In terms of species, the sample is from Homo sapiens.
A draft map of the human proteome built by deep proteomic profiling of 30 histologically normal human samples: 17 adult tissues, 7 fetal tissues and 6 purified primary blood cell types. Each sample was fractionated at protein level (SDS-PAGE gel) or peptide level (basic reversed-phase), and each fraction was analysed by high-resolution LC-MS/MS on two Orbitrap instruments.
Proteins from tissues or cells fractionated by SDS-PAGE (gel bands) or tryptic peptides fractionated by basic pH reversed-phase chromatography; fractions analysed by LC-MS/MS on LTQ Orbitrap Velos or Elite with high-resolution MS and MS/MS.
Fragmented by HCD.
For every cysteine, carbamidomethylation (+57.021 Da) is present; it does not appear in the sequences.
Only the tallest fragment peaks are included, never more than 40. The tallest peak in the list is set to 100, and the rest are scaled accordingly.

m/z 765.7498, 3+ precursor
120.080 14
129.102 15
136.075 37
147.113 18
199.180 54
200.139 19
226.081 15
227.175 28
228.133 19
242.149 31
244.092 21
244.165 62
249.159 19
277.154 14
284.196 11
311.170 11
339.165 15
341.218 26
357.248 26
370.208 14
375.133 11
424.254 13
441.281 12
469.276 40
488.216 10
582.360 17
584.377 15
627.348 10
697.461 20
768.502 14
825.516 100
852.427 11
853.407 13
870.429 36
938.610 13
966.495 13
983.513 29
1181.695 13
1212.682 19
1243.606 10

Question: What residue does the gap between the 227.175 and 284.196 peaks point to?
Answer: gap=57.021; residue=glycine (G); residue mass=57.021

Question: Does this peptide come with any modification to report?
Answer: No, none.

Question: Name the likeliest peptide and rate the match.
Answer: LLGASNADQLMENIGAIQVLPK
Reliability: firm

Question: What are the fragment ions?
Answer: {"y1-H2O": 129.102, "y1": 147.113, "a2": 199.180, "internal-NI-CO": 200.139, "b2": 227.175, "internal-NI": 228.133, "internal-QL": 242.149, "internal-DQ": 244.092, "y2": 244.165, "b3": 284.196, "internal-IQV": 341.218, "y3": 357.248, "internal-GAIQ": 370.208, "internal-MEN": 375.133, "b5-H2O": 424.254, "internal-DQLM": 488.216, "y5": 584.377, "b7": 627.348, "y6": 697.461, "y7": 768.502, "y8": 825.516, "b9-H2O": 852.427, "b9-NH3": 853.407, "b9": 870.429, "y9": 938.610, "b10-NH3": 966.495, "b10": 983.513, "y11": 1181.695, "b12": 1243.606}